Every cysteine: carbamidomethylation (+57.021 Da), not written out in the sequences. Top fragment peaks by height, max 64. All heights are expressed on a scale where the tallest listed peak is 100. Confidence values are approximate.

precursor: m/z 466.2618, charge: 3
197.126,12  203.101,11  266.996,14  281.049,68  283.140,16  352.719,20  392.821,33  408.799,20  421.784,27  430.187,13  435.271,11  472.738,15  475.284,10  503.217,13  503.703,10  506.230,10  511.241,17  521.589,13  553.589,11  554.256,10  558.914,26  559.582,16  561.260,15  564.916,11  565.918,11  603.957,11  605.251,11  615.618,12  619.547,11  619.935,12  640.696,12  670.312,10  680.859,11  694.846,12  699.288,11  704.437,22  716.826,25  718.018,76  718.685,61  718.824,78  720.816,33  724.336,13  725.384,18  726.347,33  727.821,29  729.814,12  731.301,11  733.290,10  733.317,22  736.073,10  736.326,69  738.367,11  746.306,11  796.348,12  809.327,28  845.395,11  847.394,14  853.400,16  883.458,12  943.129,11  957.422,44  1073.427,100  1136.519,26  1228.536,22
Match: AHELEIPVIFTK
Posterior probability: 60%
Close rivals: none close
Explained peaks: {"352.719": "y6(2+)", "704.437": "y6"}

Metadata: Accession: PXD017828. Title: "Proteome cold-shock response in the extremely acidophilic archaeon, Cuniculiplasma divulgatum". The sample was sourced from Cuniculiplasma divulgatum. The study asks how the acidophilic archaeon Cuniculiplasma divulgatum responds to a short cold shock. Triplicate exponential cultures grown at 37 °C were split; one half was placed at 0 °C for 3 h while the other half stayed at 37 °C, and intracellular proteomes were compared by label-free quantification. Conditions of this sample: strain: S5 (JCM 30642T); material: cells; medium: modified DSMZ medium 88. Enzymatic digestion was performed using trypsin.